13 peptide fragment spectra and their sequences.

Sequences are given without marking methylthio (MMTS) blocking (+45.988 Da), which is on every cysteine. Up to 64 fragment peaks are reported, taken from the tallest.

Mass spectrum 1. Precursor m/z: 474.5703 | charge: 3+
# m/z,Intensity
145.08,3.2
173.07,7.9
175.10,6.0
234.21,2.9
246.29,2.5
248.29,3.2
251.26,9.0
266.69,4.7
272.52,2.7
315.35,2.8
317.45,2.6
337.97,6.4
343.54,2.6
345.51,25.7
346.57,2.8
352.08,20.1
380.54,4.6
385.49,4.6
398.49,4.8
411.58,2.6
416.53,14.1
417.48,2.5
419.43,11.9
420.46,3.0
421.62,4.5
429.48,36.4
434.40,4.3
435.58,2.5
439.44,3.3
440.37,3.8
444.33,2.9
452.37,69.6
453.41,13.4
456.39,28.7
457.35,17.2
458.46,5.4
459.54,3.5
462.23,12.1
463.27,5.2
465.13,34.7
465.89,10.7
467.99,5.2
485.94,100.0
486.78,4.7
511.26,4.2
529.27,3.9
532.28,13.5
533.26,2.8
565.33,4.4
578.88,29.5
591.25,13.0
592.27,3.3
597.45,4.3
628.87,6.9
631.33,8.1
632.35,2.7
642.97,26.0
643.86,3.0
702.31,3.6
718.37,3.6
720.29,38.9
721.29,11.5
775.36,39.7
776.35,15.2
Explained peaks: 485.94 [y7++], 452.37 [b4+], 720.29 [y5+], 429.48 [y6++], 578.88 [y9++], 642.97 [y10++], 416.53 [b7++ or b10+++], 453.41 [b4+ iso1], 591.25 [y4+], 462.23 [y3+], 721.29 [y5+ iso1], 175.10 [y1+], 463.27 [y3+ iso1], 565.33 [b5+], 592.27 [y4+ iso1]
Interpretation: HKADIHEEWTR - 0.99
Elemental formula: C62H92N20O19
Precursor mass error: +3.0 ppm
Cleavages seen: 8 of 10
Protein match: Alpha-actinin, sarcomeric (BEMITA_LOCUS5431, A0A9P0A885)

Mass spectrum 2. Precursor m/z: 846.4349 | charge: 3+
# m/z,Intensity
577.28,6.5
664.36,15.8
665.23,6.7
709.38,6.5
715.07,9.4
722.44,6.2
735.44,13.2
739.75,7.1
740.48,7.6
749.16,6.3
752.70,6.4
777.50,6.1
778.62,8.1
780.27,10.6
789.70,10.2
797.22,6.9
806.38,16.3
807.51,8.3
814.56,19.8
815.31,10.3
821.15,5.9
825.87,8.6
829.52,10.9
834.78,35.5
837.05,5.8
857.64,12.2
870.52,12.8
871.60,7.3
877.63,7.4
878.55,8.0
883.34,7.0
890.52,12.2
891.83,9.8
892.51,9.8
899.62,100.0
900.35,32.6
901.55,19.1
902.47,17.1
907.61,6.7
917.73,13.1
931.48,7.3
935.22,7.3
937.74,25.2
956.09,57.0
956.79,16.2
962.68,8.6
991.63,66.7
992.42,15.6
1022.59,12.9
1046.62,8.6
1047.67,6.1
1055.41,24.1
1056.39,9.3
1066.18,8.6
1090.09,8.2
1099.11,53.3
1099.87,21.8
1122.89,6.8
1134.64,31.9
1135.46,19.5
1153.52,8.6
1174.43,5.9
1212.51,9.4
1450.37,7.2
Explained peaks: 899.62 [y17++], 991.63 [y19++], 956.09 [y18++], 1099.11 [y21++], 900.35 [b19++], 1134.64 [y22++], 1055.41 [y20++], 814.56 [y15++], 815.31 [b17++], 892.51 [b10-H2O+ or y8-NH3+], 1212.51 [y24++], 715.07 [y13++], 1090.09 [y21-H2O++]
Interpretation: IGVASQALGIAQAALDCAVDYASKR - 0.99
Elemental formula: C108H181N31O35S2
Precursor mass error: +2.0 ppm
Cleavages seen: 11 of 24
Protein match: Short-chain specific acyl-CoA dehydrogenase, mitochondrial (BEMITA_LOCUS4848, A0A9P0A3M2)

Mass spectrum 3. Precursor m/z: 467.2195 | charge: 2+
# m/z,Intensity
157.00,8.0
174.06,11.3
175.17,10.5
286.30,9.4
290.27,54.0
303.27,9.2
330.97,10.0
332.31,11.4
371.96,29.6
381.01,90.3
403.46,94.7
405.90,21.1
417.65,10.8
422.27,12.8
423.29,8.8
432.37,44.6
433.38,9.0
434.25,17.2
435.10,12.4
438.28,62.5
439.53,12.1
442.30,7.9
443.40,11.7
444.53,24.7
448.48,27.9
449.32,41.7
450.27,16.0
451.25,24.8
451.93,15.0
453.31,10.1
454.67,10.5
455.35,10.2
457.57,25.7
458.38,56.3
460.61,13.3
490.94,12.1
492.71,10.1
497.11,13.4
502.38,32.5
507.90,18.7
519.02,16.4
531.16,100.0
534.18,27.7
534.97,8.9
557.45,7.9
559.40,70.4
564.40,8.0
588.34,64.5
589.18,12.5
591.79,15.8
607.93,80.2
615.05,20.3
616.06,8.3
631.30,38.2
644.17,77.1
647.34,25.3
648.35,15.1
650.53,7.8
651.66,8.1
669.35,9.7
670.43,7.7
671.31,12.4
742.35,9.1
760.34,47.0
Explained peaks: 531.16 [b4+], 403.46 [y3+], 381.01 [y6++], 644.17 [b5+], 458.38 [p-H2O++], 290.27 [y2+], 760.34 [y6+], 432.37 [b3+], 631.30 [y5+], 502.38 [y4+], 174.06 [b1+], 303.27 [b2+], 433.38 [b3+ iso1]
Interpretation: (+42.01)-MEEVLDR - 0.99
Elemental formula: C38H64N10O15S
Precursor mass error: -3.1 ppm
Cleavages seen: 5 of 6
Protein match: 26S proteasome regulatory subunit 6B (BEMITA_LOCUS5676, A0A9P0F281)

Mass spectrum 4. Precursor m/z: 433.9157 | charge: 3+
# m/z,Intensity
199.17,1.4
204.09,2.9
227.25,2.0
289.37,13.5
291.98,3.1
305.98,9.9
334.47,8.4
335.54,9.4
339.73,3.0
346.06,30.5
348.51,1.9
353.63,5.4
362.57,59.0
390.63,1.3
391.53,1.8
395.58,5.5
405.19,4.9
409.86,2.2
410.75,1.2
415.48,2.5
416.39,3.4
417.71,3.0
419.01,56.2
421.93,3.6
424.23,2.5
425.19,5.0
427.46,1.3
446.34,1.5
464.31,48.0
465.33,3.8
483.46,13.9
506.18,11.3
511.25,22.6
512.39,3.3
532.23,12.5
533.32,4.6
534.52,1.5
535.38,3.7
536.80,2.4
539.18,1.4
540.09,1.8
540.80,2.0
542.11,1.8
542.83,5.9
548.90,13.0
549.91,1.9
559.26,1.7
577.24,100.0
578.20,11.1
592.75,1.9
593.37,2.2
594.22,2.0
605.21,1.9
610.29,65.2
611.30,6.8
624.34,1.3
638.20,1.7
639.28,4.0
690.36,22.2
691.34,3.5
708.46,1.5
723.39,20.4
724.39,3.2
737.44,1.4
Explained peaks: 577.24 [y5+], 610.29 [b6+], 362.57 [b7++], 419.01 [b8++], 464.31 [y4+], 346.06 [y6++], 511.25 [b5+], 690.36 [y6+], 723.39 [b7+], 483.46 [b9++], 289.37 [y5++], 548.90 [b10++], 578.20 [y5+ iso1], 305.98 [b6++], 611.30 [b6+ iso1], 465.33 [y4+ iso1], 691.34 [y6+ iso1], 512.39 [b5+ iso1], 724.39 [b7+ iso1], 204.09 [y2+], 536.80 [y10++]
Interpretation: KVPADVLLEMGK - 0.99
Elemental formula: C58H102N14O17S
Precursor mass error: -1.2 ppm
Cleavages seen: 7 of 11
Protein match: Carboxylic ester hydrolase (coe2, B3SST2)

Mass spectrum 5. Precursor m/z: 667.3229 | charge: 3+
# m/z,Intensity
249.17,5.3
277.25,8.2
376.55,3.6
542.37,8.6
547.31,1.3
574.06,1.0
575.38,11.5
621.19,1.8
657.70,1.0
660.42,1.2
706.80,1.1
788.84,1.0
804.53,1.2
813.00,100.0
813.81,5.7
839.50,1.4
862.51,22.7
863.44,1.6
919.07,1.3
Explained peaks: 813.00 [y13++], 862.51 [y14++], 575.38 [y14+++], 542.37 [y13+++], 277.25 [b2+], 249.17 [a2+]
Interpretation: YLVPDLNDEIHQEQMR - 0.90
Elemental formula: C86H134N24O29S
Precursor mass error: -0.0 ppm
Cleavages seen: 2 of 15
Protein match: K Homology domain-containing protein (BEMITA_LOCUS4424, A0A9P0CEC2)

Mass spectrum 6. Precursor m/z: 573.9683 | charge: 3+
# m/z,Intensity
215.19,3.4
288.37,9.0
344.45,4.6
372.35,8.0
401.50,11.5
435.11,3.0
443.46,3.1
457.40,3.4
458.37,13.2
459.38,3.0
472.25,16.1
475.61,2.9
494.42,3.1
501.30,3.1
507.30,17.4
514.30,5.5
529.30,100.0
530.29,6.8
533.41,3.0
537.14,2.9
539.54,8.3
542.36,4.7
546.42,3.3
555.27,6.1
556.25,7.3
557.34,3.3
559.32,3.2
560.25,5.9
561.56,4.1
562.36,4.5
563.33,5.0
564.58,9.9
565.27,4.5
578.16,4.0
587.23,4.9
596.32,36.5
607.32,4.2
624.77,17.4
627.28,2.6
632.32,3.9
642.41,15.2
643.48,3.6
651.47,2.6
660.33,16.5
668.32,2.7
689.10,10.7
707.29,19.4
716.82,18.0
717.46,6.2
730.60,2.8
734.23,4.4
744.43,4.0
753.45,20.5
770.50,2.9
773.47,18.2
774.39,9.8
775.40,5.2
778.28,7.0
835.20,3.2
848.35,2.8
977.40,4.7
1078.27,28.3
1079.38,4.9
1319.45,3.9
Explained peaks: 529.30 [y5+], 596.32 [b11++], 1078.27 [b10+], 753.45 [y14++ or y7-NH3+], 707.29 [b6+], 773.47 [b15++], 716.82 [b14++], 624.77 [b12++], 507.30 [b4+ or y10++], 660.33 [b13++], 472.25 [y4+], 642.41 [y6+], 401.50 [y3+], 689.10 [y13++], 288.37 [y2+], 539.54 [b10++], 778.28 [b7+], 530.29 [y5+ iso1], 560.25 [b5-H2O+], 1079.38 [b10+ iso1], 607.32 [y12++], 578.16 [b5+], 1319.45 [b13+], 643.48 [y6+ iso1], 215.19 [b2+], 443.46 [y8++], 770.50 [y7+]
Interpretation: TLEYAEAGDQLGALIR - 0.99
Elemental formula: C75H122N20O26
Precursor mass error: -0.5 ppm
Cleavages seen: 14 of 15
Protein match: Elongation factor Tu (BEMITA_LOCUS9145, A0A9P0F3I3)

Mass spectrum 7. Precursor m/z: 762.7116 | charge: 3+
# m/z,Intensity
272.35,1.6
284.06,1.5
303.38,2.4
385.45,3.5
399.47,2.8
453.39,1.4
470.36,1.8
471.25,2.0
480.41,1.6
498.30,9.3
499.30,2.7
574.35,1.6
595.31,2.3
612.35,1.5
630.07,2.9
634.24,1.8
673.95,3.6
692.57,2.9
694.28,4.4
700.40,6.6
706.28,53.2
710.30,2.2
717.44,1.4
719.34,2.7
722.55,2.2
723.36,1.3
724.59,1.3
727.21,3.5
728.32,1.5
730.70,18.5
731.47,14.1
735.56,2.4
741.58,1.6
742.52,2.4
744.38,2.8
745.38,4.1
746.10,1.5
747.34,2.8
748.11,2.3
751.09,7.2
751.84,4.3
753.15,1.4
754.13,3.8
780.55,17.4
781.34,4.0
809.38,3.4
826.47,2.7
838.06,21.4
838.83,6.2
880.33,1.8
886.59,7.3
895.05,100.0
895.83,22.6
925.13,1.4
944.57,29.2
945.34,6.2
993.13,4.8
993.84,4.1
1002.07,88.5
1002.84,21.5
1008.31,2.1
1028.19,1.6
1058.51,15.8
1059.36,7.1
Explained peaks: 895.05 [y15++], 1002.07 [y17++], 706.28 [y18+++ or b13++], 944.57 [y16++], 838.06 [y14++], 730.70 [y12++], 780.55 [y13++], 1058.51 [y18++], 498.30 [b5+], 745.38 [y6-H2O+], 673.95 [y11++], 809.38 [b8-NH3+], 499.30 [b5+ iso1], 826.47 [b8+], 303.38 [y2+], 595.31 [b6-NH3+], 710.30 [b7-NH3+]
Interpretation: GLIDVNDVNNEQVIESEDKR - 0.99
Elemental formula: C94H156N28O38
Precursor mass error: -0.2 ppm
Cleavages seen: 9 of 19
Protein match: FAS1 domain-containing protein (BEMITA_LOCUS11951, A0A9P0C6N4)

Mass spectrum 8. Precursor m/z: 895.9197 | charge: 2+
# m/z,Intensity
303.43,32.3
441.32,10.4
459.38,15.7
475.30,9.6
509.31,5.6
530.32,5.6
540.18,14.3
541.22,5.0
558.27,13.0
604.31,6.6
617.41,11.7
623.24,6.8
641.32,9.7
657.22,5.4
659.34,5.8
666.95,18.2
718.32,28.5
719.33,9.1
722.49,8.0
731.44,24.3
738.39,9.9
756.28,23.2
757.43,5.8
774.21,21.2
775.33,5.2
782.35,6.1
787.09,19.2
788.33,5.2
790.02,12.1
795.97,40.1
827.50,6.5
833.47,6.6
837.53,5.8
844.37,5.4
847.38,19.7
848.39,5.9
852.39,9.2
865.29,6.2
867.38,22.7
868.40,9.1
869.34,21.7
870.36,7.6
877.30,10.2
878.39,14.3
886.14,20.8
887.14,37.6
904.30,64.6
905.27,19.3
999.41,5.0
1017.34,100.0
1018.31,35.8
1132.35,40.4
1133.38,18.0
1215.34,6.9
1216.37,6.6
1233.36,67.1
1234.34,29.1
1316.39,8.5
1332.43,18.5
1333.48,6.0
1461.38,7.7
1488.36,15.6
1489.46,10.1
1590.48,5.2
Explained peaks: 1017.34 [y9+], 1233.36 [y11+], 904.30 [y8+], 1132.35 [y10+], 795.97 [y14++], 1018.31 [y9+ iso1], 1234.34 [y11+ iso1], 718.32 [y6+], 731.44 [y13++], 756.28 [b7-H2O+], 869.34 [b8-H2O+], 774.21 [b7+], 847.38 [y7+], 905.27 [y8+ iso1], 1332.43 [y12+], 666.95 [y12++], 1133.38 [y10+ iso1], 1488.36 [b14+], 540.18 [b5-H2O+], 558.27 [b5+], 617.41 [y11++], 1489.46 [b14+ iso1], 641.32 [b6-H2O+], 475.30 [y4+], 852.39 [y15++], 719.33 [y6+ iso1], 1316.39 [b12+], 1461.38 [y13+], 870.36 [b8-H2O+ iso1], 1215.34 [y11-H2O+], 604.31 [y5+], 1333.48 [y12+ iso1], 848.39 [y7+ iso1], 757.43 [b7-H2O+ iso1], 659.34 [b6+], 509.31 [y9++], 530.32 [a5+], 1590.48 [y14+], 775.33 [b7+ iso1], 541.22 [b5-H2O+ iso1], 999.41 [y9-H2O+]
Interpretation: SIEEVTDIGENEGDKR - 0.99
Elemental formula: C72H119N21O32
Precursor mass error: -4.6 ppm
Cleavages seen: 13 of 15
Protein match: Uncharacterized protein (BEMITA_LOCUS3698, A0A9P0A5B5)

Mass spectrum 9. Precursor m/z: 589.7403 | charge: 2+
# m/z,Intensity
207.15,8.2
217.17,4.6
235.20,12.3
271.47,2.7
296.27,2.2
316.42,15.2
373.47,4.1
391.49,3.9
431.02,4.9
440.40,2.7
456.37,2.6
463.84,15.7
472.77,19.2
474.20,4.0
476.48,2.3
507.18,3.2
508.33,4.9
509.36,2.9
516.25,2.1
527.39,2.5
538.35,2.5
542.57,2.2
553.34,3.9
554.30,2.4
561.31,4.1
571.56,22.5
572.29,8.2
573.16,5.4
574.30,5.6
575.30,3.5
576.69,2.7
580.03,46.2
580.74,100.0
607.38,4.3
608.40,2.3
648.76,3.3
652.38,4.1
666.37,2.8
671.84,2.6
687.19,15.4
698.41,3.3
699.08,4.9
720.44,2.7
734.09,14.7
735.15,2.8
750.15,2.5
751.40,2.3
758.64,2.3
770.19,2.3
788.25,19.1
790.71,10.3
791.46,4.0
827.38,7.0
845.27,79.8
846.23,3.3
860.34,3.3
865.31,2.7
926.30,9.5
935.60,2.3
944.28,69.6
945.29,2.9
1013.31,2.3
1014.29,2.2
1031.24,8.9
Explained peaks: 580.74 [p-H2O++], 845.27 [y7+], 944.28 [y8+], 472.77 [y8++], 788.25 [y6+], 463.84 [y8-H2O++], 687.19 [y5+], 235.20 [b2+], 926.30 [y8-H2O+], 1031.24 [y9+], 207.15 [a2+], 474.20 [b5-H2O+], 846.23 [y7+ iso1], 945.29 [y8+ iso1], 865.31 [b8-H2O+], 538.35 [y4+], 1013.31 [y9-H2O+]
Interpretation: FSVGTCELCK - 0.99
Elemental formula: C48H79N11O15S4
Precursor mass error: +1.7 ppm
Cleavages seen: 6 of 9
Protein match: Zinc finger protein (BEMITA_LOCUS9067, A0A9P0CG37)

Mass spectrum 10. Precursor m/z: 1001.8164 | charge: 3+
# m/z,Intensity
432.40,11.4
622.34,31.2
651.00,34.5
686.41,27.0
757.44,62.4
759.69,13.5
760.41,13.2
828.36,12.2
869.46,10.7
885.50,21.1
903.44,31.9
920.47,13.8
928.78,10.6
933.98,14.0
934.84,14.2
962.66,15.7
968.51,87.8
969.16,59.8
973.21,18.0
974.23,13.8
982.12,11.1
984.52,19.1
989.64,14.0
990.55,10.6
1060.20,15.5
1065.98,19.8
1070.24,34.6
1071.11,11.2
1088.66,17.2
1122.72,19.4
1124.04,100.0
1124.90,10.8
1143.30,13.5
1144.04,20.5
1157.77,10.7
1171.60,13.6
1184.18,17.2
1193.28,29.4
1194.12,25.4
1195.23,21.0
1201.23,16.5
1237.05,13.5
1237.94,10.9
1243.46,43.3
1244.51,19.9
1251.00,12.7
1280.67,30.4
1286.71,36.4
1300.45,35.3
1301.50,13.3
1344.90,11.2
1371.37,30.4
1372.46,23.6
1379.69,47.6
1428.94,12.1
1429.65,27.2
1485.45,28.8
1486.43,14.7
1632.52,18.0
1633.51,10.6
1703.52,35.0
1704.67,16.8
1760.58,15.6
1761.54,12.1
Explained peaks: 1124.04 [b21++], 757.44 [y6+], 1379.69 [b25++], 1243.46 [y10+], 1286.71 [b24++], 1300.45 [y11+], 1703.52 [b16+], 651.00 [y11++], 622.34 [y10++], 1371.37 [y12+], 1193.28 [y22++], 1485.45 [b14+], 686.41 [y12++ or b13++], 885.50 [y7+], 1244.51 [y10+ iso1], 1632.52 [b15+], 1088.66 [y20++], 1704.67 [b16+ iso1], 1760.58 [b17+], 1060.20 [y19++ or b20++], 1486.43 [b14+ iso1], 920.47 [b18-H2O++], 759.69 [y13++], 1301.50 [y11+ iso1], 1251.00 [y23++], 828.36 [b7+], 1761.54 [b17+ iso1], 1428.94 [b26++], 1633.51 [b15+ iso1]
Interpretation: DQMENPIGGDLSDIFAGPFNQPDLWVK - 0.90
Elemental formula: C135H199N33O43S
Precursor mass error: +5.1 ppm
Cleavages seen: 12 of 26
Protein match: Stress-induced-phosphoprotein 1 (BEMITA_LOCUS11563, A0A9P0CD75)

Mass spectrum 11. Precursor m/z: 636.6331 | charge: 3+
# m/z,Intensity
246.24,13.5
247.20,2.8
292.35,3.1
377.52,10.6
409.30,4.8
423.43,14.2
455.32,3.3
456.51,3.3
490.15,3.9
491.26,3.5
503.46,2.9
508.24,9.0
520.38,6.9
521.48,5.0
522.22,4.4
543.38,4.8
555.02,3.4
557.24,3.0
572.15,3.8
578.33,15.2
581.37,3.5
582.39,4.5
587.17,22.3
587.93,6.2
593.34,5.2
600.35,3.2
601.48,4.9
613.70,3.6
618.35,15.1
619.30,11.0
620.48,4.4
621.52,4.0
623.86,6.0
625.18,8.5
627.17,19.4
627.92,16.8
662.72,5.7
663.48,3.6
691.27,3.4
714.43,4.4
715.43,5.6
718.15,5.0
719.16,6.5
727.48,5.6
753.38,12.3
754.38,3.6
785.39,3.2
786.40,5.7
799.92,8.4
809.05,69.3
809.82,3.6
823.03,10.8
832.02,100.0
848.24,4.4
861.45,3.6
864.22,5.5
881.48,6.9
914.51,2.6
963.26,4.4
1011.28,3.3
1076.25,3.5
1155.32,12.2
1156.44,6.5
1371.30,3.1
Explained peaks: 832.02 [b14++], 809.05 [y14++], 627.17 [b10++], 578.33 [b9++], 246.24 [y2+], 753.38 [y7+], 1155.32 [b9+], 823.03 [b14-H2O++], 377.52 [y7++], 799.92 [y14-H2O++], 881.48 [b15++], 1156.44 [b9+ iso1], 786.40 [b6-H2O+], 662.72 [y12++], 727.48 [y13++], 754.38 [y7+ iso1], 581.37 [y11++], 455.32 [b3+], 292.35 [b2+], 503.46 [y9++]
Interpretation: YKYEYGVHDPHTGDVK - 0.99
Elemental formula: C87H122N22O27
Precursor mass error: -3.9 ppm
Cleavages seen: 9 of 15
Protein match: Cuticular protein (BEMITA_LOCUS12292, A0A9P0G1C1)

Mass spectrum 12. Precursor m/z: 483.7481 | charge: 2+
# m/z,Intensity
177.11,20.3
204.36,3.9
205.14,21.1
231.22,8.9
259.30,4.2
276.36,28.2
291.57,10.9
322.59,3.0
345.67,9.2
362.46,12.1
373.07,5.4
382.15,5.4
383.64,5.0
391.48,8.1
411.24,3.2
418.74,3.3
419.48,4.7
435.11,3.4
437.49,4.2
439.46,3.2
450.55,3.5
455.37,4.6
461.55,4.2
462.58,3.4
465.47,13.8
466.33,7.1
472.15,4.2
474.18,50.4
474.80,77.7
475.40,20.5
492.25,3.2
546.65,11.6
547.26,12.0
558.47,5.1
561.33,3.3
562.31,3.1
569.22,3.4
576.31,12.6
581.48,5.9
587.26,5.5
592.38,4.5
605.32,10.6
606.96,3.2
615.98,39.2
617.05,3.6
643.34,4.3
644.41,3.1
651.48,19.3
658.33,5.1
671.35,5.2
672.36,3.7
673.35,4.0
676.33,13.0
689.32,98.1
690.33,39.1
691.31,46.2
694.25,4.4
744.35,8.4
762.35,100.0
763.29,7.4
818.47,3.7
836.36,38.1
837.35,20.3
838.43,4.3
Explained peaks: 762.35 [y8+], 474.80 [p-H2O++], 691.31 [y7+], 276.36 [b3+], 205.14 [b2+], 177.11 [a2+], 676.33 [b7+], 576.31 [y6+], 362.46 [y4+], 605.32 [b6+], 744.35 [y8-H2O+], 587.26 [b6-H2O+], 658.33 [b7-H2O+], 673.35 [y7-H2O+], 204.36 [y2+], 492.25 [b5+]
Interpretation: GFADTLASGK - 0.99
Elemental formula: C42H67N11O15
Precursor mass error: -0.2 ppm
Cleavages seen: 7 of 9
Protein match: 28S ribosomal protein S27, mitochondrial (BEMITA_LOCUS6163, A0A9P0A9W4)

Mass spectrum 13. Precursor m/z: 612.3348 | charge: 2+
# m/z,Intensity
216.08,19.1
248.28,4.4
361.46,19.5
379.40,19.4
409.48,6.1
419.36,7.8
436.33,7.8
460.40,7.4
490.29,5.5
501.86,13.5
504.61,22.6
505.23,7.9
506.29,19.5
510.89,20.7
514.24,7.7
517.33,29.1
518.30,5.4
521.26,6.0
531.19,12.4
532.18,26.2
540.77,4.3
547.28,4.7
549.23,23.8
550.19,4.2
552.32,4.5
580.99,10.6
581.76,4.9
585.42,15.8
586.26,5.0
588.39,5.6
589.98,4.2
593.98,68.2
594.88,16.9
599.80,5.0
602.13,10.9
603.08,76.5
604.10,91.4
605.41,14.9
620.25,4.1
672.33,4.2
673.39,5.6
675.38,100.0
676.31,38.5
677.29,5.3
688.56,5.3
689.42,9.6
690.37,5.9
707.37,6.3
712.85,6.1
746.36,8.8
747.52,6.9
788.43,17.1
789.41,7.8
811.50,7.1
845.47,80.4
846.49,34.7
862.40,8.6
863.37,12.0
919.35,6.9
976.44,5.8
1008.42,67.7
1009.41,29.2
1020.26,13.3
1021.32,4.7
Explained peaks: 675.38 [y7+], 845.47 [y9+], 603.08 [p-H2O++], 1008.42 [y10+], 676.31 [y7+ iso1], 846.49 [y9+ iso1], 1009.41 [y10+ iso1], 517.33 [y5+], 532.18 [b5-NH3+], 549.23 [b5+], 216.08 [b2+], 788.43 [y8+], 531.19 [b5-H2O+], 863.37 [b9+], 746.36 [b8-H2O+], 789.41 [y8+ iso1], 460.40 [y4+], 707.37 [b7+], 521.26 [a5+], 976.44 [b10+], 518.30 [y5+ iso1], 248.28 [y2+], 550.19 [b5+ iso1], 620.25 [b6+]
Interpretation: TNYGLASGVLTK - 0.99
Elemental formula: C54H90N14O18
Precursor mass error: -0.6 ppm
Cleavages seen: 9 of 11
Protein match: Aldehyde dehydrogenase domain-containing protein (BEMITA_LOCUS203, A0AAI8Y605)

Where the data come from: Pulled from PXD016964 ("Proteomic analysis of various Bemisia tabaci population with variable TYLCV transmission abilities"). Sampled organism(s): Bemisia tabaci. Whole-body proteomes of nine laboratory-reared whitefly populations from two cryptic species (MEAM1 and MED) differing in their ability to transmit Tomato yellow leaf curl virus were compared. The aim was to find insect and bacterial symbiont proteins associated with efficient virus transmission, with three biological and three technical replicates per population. Sample details: material: whole adult insects; medium: cotton seedlings. The peptides result from digestion with trypsin. Mass spectrometer used: LTQ Orbitrap Velos. Fragments were measured at unit resolution, so match them within 0.5 m/z.